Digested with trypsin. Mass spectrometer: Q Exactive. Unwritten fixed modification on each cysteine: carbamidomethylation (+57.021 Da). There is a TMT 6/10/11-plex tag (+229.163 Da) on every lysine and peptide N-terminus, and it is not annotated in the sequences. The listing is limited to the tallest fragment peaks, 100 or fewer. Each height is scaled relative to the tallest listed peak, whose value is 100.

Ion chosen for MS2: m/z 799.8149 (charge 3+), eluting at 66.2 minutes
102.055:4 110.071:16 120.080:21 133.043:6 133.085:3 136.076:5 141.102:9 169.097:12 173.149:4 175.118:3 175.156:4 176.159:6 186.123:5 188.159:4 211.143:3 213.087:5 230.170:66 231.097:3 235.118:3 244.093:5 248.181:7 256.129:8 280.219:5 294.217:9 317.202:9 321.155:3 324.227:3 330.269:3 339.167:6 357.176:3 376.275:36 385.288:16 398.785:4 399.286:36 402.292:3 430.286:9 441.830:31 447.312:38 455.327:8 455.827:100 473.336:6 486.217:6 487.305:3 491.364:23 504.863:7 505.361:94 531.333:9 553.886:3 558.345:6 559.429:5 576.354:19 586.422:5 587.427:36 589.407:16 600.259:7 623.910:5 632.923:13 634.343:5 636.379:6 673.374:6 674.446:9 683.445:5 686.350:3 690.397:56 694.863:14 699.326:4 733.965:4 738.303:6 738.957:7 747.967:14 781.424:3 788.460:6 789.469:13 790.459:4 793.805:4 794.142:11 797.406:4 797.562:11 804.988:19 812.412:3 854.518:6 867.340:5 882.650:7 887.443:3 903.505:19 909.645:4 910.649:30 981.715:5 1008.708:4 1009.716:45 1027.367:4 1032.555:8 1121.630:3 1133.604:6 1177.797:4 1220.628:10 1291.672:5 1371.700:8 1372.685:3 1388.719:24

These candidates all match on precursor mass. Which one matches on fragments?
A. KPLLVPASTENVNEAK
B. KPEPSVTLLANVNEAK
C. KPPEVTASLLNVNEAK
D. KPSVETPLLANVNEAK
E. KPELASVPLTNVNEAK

A, sequence KPLLVPASTENVNEAK.

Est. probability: 99%
Labelled peaks: 102.055 (immonium E), 141.102 (internal PA-CO), 169.097 (internal PA), 211.143 (internal PL), 213.087 (internal TE-H2O), 230.170 (cleaved tag), 231.097 (internal TE), 244.093 (internal EN), 256.129 (internal PAS), 294.217 (b1^2), 324.227 (internal PLL), 357.176 (internal PAST), 376.275 (y1), 399.286 (b3^2), 430.286 (y2-NH3), 447.312 (y2), 455.827 (b4^2), 486.217 (internal PASTE), 505.361 (b5^2), 553.886 (b6^2), 558.345 (y3-H2O), 559.429 (a1), 576.354 (y3), 587.427 (b1), 589.407 (b7^2), 600.259 (internal PASTEN), 632.923 (b8^2), 673.374 (y4-NH3), 674.446 (b9-H2O^2), 683.445 (b9^2), 686.350 (y11-NH3^2), 690.397 (y4), 694.863 (y11^2), 738.957 (b10-H2O^2), 747.967 (b10^2), 789.469 (y5), 793.805 (prec-H2O^3), 794.142 (prec-NH3^3), 797.562 (b3), 804.988 (b11^2), 854.518 (b12^2), 882.650 (a4), 903.505 (y6), 910.649 (b4), 981.715 (a5), 1009.716 (b5), 1032.555 (y7), 1133.604 (y8), 1177.797 (b7), 1220.628 (y9), 1291.672 (y10), 1371.700 (y11-NH3), 1388.719 (y11)